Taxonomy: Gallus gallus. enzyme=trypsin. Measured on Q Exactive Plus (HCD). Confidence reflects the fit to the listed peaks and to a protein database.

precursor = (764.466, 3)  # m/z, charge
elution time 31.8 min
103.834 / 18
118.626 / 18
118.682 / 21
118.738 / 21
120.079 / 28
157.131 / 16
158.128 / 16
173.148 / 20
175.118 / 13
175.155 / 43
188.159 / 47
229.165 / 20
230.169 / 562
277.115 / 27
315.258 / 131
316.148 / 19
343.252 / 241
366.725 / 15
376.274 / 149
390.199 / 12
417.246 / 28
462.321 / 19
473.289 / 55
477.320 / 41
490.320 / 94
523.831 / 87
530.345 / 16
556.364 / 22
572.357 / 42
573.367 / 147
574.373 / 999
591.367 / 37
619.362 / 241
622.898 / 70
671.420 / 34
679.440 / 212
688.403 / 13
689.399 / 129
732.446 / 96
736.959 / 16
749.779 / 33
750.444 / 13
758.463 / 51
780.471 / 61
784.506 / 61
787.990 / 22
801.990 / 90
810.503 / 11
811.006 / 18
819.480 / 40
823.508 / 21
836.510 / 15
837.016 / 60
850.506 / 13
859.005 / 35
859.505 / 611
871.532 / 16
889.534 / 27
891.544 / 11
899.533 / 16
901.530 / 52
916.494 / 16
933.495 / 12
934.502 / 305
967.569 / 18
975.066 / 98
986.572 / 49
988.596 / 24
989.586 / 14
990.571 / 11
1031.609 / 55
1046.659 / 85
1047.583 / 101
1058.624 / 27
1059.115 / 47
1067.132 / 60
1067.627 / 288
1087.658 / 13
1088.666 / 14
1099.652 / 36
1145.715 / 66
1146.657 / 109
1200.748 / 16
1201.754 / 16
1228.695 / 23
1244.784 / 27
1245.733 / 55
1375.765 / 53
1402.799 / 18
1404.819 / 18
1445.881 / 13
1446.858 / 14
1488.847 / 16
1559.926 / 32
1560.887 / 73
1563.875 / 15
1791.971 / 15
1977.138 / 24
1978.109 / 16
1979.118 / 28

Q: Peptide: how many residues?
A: A total of 14 residues.

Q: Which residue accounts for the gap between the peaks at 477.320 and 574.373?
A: The spacing comes out at 97.053. That corresponds to proline (P), residue mass 97.053.

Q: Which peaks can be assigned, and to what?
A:
* 376.274 = y1
* 477.320 = y2
* 574.373 = y3
* 689.399 = y4
* 1046.659 = y5
* 523.831 = y5²⁺
* 1145.715 = y6
* 573.367 = y6²⁺
* 1244.784 = y7
* 622.898 = y7²⁺
* 679.440 = y8²⁺
* 736.959 = y9²⁺
* 1559.926 = y10
* 780.471 = y10²⁺
* 837.016 = y11²⁺
* 901.530 = y12²⁺
* 975.066 = y13²⁺
* 343.252 = b1
* 490.320 = b2
* 619.362 = b3
* 732.446 = b4
* 819.480 = b5
* 934.502 = b6
* 1047.583 = b7
* 1146.657 = b8
* 1245.733 = b9
* 801.990 = b10²⁺
* 859.505 = b11²⁺
* 556.364 = y3-H2O
* 916.494 = b6-H2O
* 850.506 = b11-H2O²⁺
* 315.258 = a1
* 462.321 = a2
* 591.367 = a3
* 758.463 = prec-H2O³⁺
* 277.115 = int(FE)
* 316.148 = int(ISD)
* 390.199 = int(FEI)
* 473.289 = int(K[TMT6plex]D)
* 572.357 = int(VK[TMT6plex]D)
* 120.079 = immonium F
* 230.169 = whole tag

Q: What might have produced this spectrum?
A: [TMT6plex]-LFEISDIVVK[TMT6plex]DPTK[TMT6plex]
Match probability: 0.99

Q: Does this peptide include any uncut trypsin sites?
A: 1 skipped, after K10.

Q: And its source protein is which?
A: Phenylalanine--tRNA ligase beta subunit (FARSB, Q5ZJ61), residues 475 to 488.